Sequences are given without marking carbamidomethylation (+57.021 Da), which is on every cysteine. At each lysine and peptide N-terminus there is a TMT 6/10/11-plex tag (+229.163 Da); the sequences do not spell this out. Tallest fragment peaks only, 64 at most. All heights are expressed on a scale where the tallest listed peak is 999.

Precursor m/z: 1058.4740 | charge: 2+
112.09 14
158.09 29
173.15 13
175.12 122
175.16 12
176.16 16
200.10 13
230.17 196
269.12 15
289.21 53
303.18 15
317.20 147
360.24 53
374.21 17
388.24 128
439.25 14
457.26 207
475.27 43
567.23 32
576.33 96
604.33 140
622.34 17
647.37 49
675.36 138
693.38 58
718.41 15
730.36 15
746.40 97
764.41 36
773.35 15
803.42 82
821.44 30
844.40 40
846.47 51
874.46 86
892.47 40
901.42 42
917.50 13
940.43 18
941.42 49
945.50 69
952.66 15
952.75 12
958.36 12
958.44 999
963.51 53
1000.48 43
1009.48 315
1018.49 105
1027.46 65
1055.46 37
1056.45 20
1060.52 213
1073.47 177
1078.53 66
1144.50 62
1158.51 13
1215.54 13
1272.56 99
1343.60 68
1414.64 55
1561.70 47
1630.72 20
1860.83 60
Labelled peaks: 175.12 y1+ +R, 303.18 y2+ +Q, 374.21 y3+ +A, 730.36 y9+, 958.44 y13+, 1073.47 y14+ +N(+0.98), 1144.50 y15+ +A, 1343.60 y18+ +AGA, 1414.64 y19+ +A, 1561.70 y20+ +F, 317.20 b1+ +S, 388.24 b2+ +A, 773.35 b5+ +S(+79.97)FA, 1158.51 b10+, 158.09 y1-NH3+, 941.42 y13-NH3+, 1056.45 y14-NH3+, 1630.72 y21-H3PO4+, 457.26 b3-H3PO4+, 604.33 b4-H3PO4+, 675.36 b5-H3PO4+, 746.40 b6-H3PO4+, 803.42 b7-H3PO4+, 874.46 b8-H3PO4+, 945.50 b9-H3PO4+, 1060.52 b10-H3PO4+, 289.21 a1+, 360.24 a2+, 1009.48 precursor-H3PO4++, 200.10 internal AQ, 112.09 imm R-NH3, 230.17 whole tag
First choice: SAS(+79.97)FAAGAAN(+0.98)GGGGGGGGGAAQR
Estimated confidence: 90%
PTMs: phosphorylation on S3 and deamidation on N10
Calculated monoisotopic mass: 2114.9334 Da
Mass error: +0.0 ppm
Matched intensity: 75%
Source protein: Cilia- and flagella-associated protein 43 (CHLRE_08g374700v5, A0A2K3DHL8)
Observed mass: 2114.933 Da

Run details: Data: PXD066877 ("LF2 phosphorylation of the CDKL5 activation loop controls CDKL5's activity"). Sample species: Chlamydomonas reinhardtii. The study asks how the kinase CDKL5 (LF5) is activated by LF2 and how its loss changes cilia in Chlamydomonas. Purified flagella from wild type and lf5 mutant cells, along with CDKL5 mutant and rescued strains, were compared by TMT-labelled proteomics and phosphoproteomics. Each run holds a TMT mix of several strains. The sample: method: TMT 6-plex, Q Exactive Plus. The protease used was trypsin. The peptide ions were fragmented by HCD.